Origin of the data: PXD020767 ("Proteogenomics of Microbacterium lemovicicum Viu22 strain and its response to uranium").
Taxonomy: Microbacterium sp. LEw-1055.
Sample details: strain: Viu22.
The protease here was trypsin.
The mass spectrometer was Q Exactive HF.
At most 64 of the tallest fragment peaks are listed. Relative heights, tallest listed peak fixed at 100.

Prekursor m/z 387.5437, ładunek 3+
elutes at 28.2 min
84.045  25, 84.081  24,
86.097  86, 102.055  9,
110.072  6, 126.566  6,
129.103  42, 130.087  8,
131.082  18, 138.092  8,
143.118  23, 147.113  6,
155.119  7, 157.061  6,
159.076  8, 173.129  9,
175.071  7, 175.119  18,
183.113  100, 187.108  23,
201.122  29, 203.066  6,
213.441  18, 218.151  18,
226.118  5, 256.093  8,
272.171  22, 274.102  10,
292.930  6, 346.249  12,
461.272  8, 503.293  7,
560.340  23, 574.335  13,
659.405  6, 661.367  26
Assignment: EVASDVVDKAK, probability 0.99
PTMs: none | Theoretical neutral mass: 1159.6085 Da | Precursor mass error: +0.7 ppm | Intensity explained: 32% | Measured neutral mass: 1159.609 Da
Peak assignments:
| m/z | ion |
|---|---|
| 147.113 | y1 |
| 218.151 | y2 |
| 346.249 | y3 |
| 461.272 | y4 |
| 560.340 | y5 |
| 659.405 | y6 |
| 129.103 | y1-H2O |
| 130.087 | y1-NH3 |
| 102.055 | a1 |
| 201.122 | a2 |
| 84.045 | E-H2O immonium |
| 84.081 | K-NH3 immonium |